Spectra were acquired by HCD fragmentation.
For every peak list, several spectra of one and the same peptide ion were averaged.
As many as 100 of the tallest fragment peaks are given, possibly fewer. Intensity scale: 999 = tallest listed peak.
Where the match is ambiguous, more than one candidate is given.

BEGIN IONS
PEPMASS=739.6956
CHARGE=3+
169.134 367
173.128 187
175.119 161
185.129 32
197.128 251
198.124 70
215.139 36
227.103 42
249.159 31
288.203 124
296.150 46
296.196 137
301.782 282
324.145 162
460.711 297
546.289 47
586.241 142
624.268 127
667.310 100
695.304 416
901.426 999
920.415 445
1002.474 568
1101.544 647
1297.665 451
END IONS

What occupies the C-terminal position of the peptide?
That is arginine (R).

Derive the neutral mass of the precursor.
2216.065 Da, found by subtracting 1.00728 from the m/z and multiplying the difference by 3.

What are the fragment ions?
175.119  y1 +R
288.203  y2 +L
546.289  y4 +EE
901.426  y7 +PEE
1002.474  y8 +T
1101.544  y9 +V
1297.665  y11 +PV
324.145  b2 +HW
624.268  b4 +YH
695.304  b5 +A
920.415  b7 +PQ
460.711  b7++
296.150  a2
667.310  a5
169.134  internal PV-CO
197.128  internal PV
227.103  internal PE
296.196  internal PVV

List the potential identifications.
{"HWYHAPQPVVTPEEEELR": "near certain"}

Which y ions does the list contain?
y1, y2, y4, y7, y8, y9 and y11.

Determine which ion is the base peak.
mz=901.426; ion=y7; description=the last 7 residues (PEEEELR), charge 1+

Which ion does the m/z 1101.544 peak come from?
Ion: y9. m/z: 1101.544. Corresponds to the last 9 residues (VTPEEEELR), charge 1+.

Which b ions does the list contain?
b2, b4, b5 and b7.